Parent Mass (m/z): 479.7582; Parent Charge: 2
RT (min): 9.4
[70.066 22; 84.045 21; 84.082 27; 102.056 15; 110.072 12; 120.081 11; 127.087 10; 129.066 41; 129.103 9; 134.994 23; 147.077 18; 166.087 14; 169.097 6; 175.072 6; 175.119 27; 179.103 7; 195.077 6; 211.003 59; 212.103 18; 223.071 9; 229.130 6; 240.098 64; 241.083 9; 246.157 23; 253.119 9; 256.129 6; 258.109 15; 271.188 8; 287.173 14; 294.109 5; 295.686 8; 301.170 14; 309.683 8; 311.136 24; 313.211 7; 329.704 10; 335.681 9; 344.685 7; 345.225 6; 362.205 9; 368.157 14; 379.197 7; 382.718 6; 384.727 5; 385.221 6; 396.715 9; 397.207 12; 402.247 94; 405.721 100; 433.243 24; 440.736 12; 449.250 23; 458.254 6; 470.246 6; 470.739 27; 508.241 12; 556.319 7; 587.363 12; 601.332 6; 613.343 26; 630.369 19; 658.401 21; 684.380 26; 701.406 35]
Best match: EQAGK(+43.01)GVAR, strong
Mods: carbamylation on K5 | Calculated mass: 957.4992 Da | Error: +2.8 ppm | Intensity explained: 38% | Cleavages seen: 6 of 8 | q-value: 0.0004 | Organism: Candidatus Nitrospira | Observed mass: 957.502 Da
Assignments:
imm. E-H2O: 84.045
a(1): 102.056
y(1): 175.119
y(2)-NH3: 229.130
b(2)-H2O: 240.098
b(2)-NH3: 241.083
y(2): 246.157
b(2): 258.109
b(3)-H2O: 311.136
y(3): 345.225
b(4)-H2O: 368.157
y(4)-NH3: 385.221
y(4): 402.247
y(5)-NH3: 556.319
y(6)-NH3: 613.343
y(6): 630.369
y(7)-NH3: 684.380
y(7): 701.406

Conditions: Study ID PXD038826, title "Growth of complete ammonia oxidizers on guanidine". Sample source (organism): Candidatus Nitrospira inopinata. Proteolytic enzyme: trypsin. Measured on Q Exactive HF (HCD).